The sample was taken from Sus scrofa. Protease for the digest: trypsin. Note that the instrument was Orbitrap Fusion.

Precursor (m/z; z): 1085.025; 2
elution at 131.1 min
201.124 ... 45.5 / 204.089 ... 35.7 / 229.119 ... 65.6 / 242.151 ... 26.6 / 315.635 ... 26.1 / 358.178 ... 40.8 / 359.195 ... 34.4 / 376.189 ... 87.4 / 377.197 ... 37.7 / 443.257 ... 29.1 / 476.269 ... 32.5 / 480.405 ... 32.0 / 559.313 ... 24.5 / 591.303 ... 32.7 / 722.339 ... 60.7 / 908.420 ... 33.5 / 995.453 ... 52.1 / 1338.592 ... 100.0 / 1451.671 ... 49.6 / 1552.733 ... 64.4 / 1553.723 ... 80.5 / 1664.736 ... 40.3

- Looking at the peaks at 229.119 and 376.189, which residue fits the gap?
  The match is phenylalanine (F): gap 147.070, residue mass 147.068.

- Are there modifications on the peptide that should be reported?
  No, there is none to report.

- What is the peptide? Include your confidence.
  * EVFIQTLDDLSWMDVETK	99%

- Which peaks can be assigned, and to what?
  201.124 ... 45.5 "a(2)" / 204.089 ... 35.7 "?" / 229.119 ... 65.6 "b(2)" / 242.151 ... 26.6 "int(IQ)" / 315.635 ... 26.1 "?" / 358.178 ... 40.8 "b(3)-H2O" / 359.195 ... 34.4 "y(3)-H2O" / 376.189 ... 87.4 "b(3)" / 377.197 ... 37.7 "y(3)" / 443.257 ... 29.1 "?" / 476.269 ... 32.5 "y(4)" / 480.405 ... 32.0 "?" / 559.313 ... 24.5 "?" / 591.303 ... 32.7 "y(5)" / 722.339 ... 60.7 "y(6)" / 908.420 ... 33.5 "y(7)" / 995.453 ... 52.1 "y(8)" / 1338.592 ... 100.0 "y(11)" / 1451.671 ... 49.6 "y(12)" / 1552.733 ... 64.4 "y(13)" / 1553.723 ... 80.5 "?" / 1664.736 ... 40.3 "?"

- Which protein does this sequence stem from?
  Neprilysin (A0A8D2ADQ3), residues 449 to 466; it is shared, with other genes numbering 7.

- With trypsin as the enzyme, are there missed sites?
  Missed cleavages: none.

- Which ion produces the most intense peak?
  The identity of the m/z 1338.592 peak is y(11): the last 11 residues (DDLSWMDVETK), charge 1+.